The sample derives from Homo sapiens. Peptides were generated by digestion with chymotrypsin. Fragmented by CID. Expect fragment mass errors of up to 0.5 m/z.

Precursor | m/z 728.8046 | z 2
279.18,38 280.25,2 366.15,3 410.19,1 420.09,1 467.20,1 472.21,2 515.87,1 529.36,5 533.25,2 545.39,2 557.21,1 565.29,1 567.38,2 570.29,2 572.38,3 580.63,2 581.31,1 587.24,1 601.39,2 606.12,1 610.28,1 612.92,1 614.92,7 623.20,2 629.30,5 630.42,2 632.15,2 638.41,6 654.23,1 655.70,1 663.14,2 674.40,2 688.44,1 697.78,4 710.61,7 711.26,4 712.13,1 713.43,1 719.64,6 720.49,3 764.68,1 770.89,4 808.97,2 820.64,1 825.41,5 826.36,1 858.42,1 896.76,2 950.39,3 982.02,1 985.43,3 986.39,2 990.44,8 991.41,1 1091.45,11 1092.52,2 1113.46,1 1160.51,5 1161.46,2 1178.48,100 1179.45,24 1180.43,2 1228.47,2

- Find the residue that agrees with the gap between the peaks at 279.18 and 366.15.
  The match is serine (S): gap 86.97, residue mass 87.03.

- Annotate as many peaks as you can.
  y(2) at 279.18 | y(3) at 366.15 | y(7) at 825.41 | y(8) at 985.43 | y(10)²⁺ at 614.92 | b(4) at 472.21 | b(8) at 990.44 | b(9) at 1091.45 | b(10) at 1178.48 | b(10)-H2O at 1160.51 | y(7) iso1 at 826.36 | y(8) iso1 at 986.39 | b(8) iso1 at 991.41 | b(9) iso1 at 1092.52 | b(10) iso1 at 1179.45

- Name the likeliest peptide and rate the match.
  DIDQC(+57.02)SDRTSPY
Probability correct: 99%

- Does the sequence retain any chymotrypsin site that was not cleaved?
  No site was missed.